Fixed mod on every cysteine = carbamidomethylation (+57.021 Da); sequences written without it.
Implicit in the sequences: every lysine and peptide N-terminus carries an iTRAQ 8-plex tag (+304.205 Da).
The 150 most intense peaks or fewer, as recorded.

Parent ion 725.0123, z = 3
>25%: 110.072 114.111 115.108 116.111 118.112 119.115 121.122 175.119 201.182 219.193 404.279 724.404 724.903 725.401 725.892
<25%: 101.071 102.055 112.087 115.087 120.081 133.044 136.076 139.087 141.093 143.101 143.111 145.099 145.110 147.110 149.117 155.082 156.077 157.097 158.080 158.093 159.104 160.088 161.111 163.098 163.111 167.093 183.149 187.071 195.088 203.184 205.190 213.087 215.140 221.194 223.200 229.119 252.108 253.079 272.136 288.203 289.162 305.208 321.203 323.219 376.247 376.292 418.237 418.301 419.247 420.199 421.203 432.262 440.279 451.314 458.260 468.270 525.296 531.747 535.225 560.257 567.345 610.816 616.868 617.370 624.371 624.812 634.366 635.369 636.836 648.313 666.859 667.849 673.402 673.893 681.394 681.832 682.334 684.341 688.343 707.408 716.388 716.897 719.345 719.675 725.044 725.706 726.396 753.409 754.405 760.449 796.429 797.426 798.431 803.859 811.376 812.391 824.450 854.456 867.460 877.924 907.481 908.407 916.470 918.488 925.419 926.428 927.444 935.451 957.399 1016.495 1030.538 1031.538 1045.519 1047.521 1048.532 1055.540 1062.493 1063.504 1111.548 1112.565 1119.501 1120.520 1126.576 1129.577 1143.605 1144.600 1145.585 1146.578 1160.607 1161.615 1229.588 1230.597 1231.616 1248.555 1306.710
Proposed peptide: VYGEATEGHNYLDMNR
Match probability: 99%
Could also be: none close
Mods: only the fixed ones
Formula: C86[13C]7H141N26[15N]O31S
Intensity explained: 41%
From protein: Putative vacuolar protein sorting-associated protein 13C (C7M84_012993, A0A3R7PJS0)
Protein positions: 1078-1093
Peaks accounted for: y1 175.119; y2 289.162; y3 420.199; y4 535.225; y5 648.313; y6 811.376; y7 925.419; y8 1062.493; y8 2+ 531.747; y9 1119.501; y9 2+ 560.257; y10 1248.555; y14 2+ 803.859; b1 404.279; b2 567.345; b3 624.371; b4 753.409; b5 824.450; b8 1111.548; b9 2+ 624.812; b10 2+ 681.832; y1-NH3 158.093; y2-NH3 272.136; y7-NH3 908.407; b6-H2O 907.481; b9-H2O 1230.597; a1 376.292; p-NH3 3+ 719.345; E immonium 102.055; H immonium 110.072; R-NH3 immonium 112.087; Y immonium 136.076; reporter 114.111; reporter 115.108; reporter 116.111; reporter 118.112; reporter 119.115; reporter 121.122; y3 M+1 421.203; b10 2+ M+1 682.334; p-NH3 3+ M+1 719.675; b4 M+1 754.405; y7 M+1 926.428; y8 M+1 1063.504

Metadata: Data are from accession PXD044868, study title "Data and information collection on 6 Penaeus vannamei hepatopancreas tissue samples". Biological source: Penaeus vannamei. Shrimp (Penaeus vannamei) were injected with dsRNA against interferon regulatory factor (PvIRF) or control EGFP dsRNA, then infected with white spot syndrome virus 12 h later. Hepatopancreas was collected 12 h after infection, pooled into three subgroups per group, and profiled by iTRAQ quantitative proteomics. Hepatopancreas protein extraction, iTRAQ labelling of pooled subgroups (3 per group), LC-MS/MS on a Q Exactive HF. Conditions of this sample: material: hepatopancreas; treatment: white spot syndrome virus infection; time: 12 h post infection. Proteolysis: trypsin. Data acquired on Q Exactive HF.